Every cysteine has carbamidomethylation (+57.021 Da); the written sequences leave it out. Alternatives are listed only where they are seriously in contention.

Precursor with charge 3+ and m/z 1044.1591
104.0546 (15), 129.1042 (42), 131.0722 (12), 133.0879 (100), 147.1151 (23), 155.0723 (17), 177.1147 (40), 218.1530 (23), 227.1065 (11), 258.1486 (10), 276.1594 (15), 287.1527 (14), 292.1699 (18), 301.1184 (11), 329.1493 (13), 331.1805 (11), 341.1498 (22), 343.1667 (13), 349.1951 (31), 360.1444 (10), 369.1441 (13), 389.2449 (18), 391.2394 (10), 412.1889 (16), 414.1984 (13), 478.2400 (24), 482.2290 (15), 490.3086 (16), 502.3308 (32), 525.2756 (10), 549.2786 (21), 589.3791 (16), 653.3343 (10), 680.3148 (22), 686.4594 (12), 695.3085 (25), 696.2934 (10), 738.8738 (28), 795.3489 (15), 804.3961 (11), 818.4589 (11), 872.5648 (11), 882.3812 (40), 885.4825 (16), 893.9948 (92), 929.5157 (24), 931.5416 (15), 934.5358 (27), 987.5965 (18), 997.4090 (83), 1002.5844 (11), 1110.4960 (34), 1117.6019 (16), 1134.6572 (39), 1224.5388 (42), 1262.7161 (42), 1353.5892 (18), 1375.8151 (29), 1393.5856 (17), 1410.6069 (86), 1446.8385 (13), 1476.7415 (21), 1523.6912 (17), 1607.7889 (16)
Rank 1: YKVVVNDIADTEEMLGENLDSDMAEMAK
Confidence: 99%
Modified residues: none
Molecular formula: C131H212N32O50S3
Mass error: +11.6 ppm
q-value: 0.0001
Organism: Carnobacterium divergens
Fragment matches:
104.0546 15 immonium M
129.1042 42 y1-H2O
131.0722 12 ?
133.0879 100 ?
147.1151 23 y1
155.0723 17 ?
177.1147 40 ?
218.1530 23 y2
227.1065 11 ?
258.1486 10 ?
276.1594 15 ?
287.1527 14 ?
292.1699 18 b2
301.1184 11 internal GEN
329.1493 13 internal VND
331.1805 11 ?
341.1498 22 ?
343.1667 13 internal NDI
349.1951 31 y3
360.1444 10 internal TEE
369.1441 13 ?
389.2449 18 ?
391.2394 10 b3
412.1889 16 ?
414.1984 13 ?
478.2400 24 y4
482.2290 15 ?
490.3086 16 b4
502.3308 32 ?
525.2756 10 ?
549.2786 21 y5
589.3791 16 b5
653.3343 10 ?
680.3148 22 y6
686.4594 12 ?
695.3085 25 ?
696.2934 10 ?
738.8738 28 b13²⁺
795.3489 15 y7
804.3961 11 b14²⁺
818.4589 11 b7
872.5648 11 ?
882.3812 40 y8
885.4825 16 ?
893.9948 92 ?
929.5157 24 ?
931.5416 15 b8
934.5358 27 ?
987.5965 18 ?
997.4090 83 y9
1002.5844 11 b9
1110.4960 34 y10
1117.6019 16 b10
1134.6572 39 ?
1224.5388 42 y11
1262.7161 42 ?
1353.5892 18 y12
1375.8151 29 ?
1393.5856 17 y13-NH3
1410.6069 86 y13
1446.8385 13 ?
1476.7415 21 b13
1523.6912 17 y14
1607.7889 16 b14
Apparently also in the isolation window: ETAPENALQFDSVAILIEK (2+), giving y2 276.1594, y3 389.2449, y4 502.3308, y10 1134.6572, y11 1262.7161, y13 1446.8385

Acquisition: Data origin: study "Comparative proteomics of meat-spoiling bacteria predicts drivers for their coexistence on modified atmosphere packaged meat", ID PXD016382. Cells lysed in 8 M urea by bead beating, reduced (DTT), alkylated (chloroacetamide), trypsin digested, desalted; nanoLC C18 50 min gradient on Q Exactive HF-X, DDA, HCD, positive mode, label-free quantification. The sample: material: bacterial cells; medium: meat simulation medium; time: exponential growth phase. Proteins were proteolysed with trypsin. Spectra from Q Exactive HF-X, fragmentation method HCD.